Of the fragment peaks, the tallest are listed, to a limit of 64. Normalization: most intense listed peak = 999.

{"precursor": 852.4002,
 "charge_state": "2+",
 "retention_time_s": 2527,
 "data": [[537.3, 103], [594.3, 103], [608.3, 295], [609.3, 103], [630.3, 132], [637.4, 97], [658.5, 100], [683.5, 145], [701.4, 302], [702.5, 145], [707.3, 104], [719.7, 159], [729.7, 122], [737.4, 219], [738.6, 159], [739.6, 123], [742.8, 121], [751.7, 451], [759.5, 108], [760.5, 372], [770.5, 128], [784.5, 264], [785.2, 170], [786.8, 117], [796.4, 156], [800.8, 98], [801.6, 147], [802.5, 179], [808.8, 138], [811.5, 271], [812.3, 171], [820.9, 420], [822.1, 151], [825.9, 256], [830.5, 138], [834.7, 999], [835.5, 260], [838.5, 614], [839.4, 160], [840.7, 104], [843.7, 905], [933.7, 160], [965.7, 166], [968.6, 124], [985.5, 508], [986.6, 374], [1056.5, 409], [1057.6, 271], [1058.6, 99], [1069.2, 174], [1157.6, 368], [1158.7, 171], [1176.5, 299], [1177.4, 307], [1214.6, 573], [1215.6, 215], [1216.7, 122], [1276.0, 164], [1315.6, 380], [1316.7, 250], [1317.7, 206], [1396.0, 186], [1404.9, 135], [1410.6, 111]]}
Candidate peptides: {"LAGM(+15.99)TGTAFTEANEFK": "secure"}
Precursor error: -0.8 ppm
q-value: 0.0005
Stretches of unproven order: L1-A2, G3-M4, N13-E14, F15-K16
Peak labels: 537.3 y4; 608.3 y5; 609.3 y5 M+1; 630.3 b7-H2O; 658.5 y12++; 701.4 b8-H2O; 702.5 b8-H2O M+1; 737.4 y6; 760.5 y14++; 838.5 y7; 839.4 y7 M+1; 843.7 precursor-H2O++; 985.5 y8; 986.6 y8 M+1; 1056.5 y9; 1057.6 y9 M+1; 1157.6 y10; 1158.7 y10 M+1; 1214.6 y11; 1215.6 y11 M+1; 1315.6 y12; 1316.7 y12 M+1; 1410.6 b14

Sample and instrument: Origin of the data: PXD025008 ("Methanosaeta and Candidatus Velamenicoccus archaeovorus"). Cleavage enzyme: trypsin. Peptides were fragmented with CID and the spectra were recorded on LTQ Orbitrap Velos. MS2 resolution: low (0.5 m/z tolerance).